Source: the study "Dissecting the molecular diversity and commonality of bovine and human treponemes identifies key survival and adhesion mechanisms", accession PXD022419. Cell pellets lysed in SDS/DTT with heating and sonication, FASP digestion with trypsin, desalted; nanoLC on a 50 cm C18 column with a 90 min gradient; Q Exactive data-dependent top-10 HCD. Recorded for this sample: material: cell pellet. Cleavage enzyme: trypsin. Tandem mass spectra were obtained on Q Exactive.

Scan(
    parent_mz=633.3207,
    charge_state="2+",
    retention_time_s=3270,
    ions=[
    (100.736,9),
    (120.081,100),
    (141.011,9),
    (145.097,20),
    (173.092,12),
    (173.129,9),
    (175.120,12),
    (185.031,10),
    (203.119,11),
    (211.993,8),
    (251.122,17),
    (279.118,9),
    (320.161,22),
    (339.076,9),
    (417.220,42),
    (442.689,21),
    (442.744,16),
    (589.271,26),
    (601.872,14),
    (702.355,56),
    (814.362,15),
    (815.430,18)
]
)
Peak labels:
175.120: y1
417.220: y3
589.271: y5
702.355: y6
173.092: b2
320.161: b3
145.097: a2
251.122: internal-FM-CO
279.118: internal-FM
120.081: immonium F
Best match: TAFMLLGDNQR
Confidence: 99%
Formula: C54H88N16O17S
Precursor error: +2.7 ppm
Backbone bonds with an ion: 6 of 10
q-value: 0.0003
Observed mass: 1264.627 Da
Residues whose order the peaks leave open: T1-A2, M4-L5, G7-D8, N9-Q10